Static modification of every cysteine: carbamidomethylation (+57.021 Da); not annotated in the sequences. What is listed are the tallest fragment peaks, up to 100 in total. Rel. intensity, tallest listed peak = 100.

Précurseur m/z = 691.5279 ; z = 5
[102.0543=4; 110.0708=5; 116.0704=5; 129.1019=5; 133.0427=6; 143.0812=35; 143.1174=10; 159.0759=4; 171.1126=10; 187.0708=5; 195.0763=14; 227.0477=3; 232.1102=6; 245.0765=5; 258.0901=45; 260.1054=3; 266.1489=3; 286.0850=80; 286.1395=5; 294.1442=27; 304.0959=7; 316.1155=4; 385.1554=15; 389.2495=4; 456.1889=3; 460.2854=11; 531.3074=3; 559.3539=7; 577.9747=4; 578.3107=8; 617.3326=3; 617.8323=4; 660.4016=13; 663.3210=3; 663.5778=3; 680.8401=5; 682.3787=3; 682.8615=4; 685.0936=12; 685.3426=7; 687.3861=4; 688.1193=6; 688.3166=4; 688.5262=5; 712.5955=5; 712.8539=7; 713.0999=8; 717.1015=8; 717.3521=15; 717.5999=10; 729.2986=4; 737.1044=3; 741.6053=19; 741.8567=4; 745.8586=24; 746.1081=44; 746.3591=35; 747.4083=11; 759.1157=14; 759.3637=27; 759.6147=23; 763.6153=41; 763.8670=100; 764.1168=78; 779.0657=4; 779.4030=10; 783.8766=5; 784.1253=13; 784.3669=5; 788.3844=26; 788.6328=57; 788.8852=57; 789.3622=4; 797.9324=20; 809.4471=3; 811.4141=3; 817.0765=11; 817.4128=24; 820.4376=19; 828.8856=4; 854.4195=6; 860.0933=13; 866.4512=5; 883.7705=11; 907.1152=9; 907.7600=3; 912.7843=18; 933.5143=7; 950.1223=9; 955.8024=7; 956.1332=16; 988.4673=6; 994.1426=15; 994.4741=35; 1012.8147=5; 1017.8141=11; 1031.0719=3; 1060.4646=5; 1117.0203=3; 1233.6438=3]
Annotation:
- y3 +TLR, 389.2495
- y4 +A, 460.2854
- y5 +V, 559.3539
- y6 +T, 660.4016
- y7 +C, 820.4376
- y8 +L, 933.5143
- y9++ +K, 531.3074
- y11 +GD, 1233.6438
- y11++, 617.3326
- y13++ +LF, 747.4083
- y14++ +T, 797.9324
- y15++ +H, 866.4512
- y15+++, 577.9747
- y18+++ +KSL, 687.3861
- y20+++ +CD, 779.0657
- y21+++ +N, 817.0765
- y22+++ +E, 860.0933
- y23+++ +A, 883.7705
- y24+++ +S, 912.7843
- y25+++ +E, 955.8024
- y26+++ +D, 994.1426
- y27+++ +A, 1017.8141
- b2 +[+42.0106]-TC, 304.0959
- b2-H2O, 286.0850
- b3-H2O, 385.1554
- b4-H2O, 456.1889
- a1, 116.0704
- p-NH3^5, 688.1193
- int(VAD), 286.1395
- int(ADE), 316.1155
- E immonium, 102.0543
- H immonium, 110.0708
- C(cam) immonium, 133.0427
- y11++ isotope, 617.8323
- p-NH3^5 isotope, 688.3166
- y20+++ isotope, 779.4030
- y21+++ isotope, 817.4128
- y25+++ isotope, 956.1332
- y26+++ isotope, 994.4741
Matches:
* [+42.0106]-TCVADESAENCDKSLHTLFGDKLCTVATLR - very high
PTMs: acetylation on the N-terminus
Measured neutral mass: 3452.603 Da
Residues the ladder does not order: T1-C2, C11-D12, K13-L15, L18-F19, G20-D21, T28-R30

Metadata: The sample was prepared from Homo sapiens. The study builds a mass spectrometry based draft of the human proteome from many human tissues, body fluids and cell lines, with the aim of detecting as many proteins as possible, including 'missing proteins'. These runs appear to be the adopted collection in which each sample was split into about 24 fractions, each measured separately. Proteins were cut into peptides with trypsin. Fragmentation was carried out by HCD.